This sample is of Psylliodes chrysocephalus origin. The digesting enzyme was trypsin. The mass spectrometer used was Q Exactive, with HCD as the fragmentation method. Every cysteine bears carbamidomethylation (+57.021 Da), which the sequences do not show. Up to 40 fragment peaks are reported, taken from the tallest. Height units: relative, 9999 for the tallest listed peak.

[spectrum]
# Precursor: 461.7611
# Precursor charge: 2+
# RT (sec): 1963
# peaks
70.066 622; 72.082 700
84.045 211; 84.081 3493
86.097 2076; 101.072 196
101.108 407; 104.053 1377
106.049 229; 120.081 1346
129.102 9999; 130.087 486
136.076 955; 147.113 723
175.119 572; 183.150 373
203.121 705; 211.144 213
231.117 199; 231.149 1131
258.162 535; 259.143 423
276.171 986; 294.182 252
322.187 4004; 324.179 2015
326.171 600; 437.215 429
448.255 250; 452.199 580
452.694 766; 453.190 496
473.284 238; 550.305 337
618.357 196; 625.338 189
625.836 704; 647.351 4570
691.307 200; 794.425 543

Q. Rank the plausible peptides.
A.
1. KFPIDFR, 99%

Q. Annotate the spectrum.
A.
* 70.066 = immonium P
* 84.081 = immonium K-NH3
* 86.097 = immonium L/I
* 101.108 = a1
* 120.081 = immonium F
* 175.119 = y1
* 183.150 = internal-PI-CO
* 211.144 = internal-PI
* 258.162 = b2-H2O
* 259.143 = b2-NH3
* 276.171 = b2
* 322.187 = y2
* 324.179 = y5²⁺
* 326.171 = internal-PID
* 437.215 = y3
* 647.351 = y5
* 794.425 = y6

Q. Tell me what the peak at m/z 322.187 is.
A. m/z 322.187: y2, the last 2 residues (FR), charge 1+.

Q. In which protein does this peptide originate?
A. Apolipophorin (PSYICH_LOCUS3168, A0A9P0CET2), residues 601 to 607.

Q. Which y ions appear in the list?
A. y1, y2, y3, y5 and y6.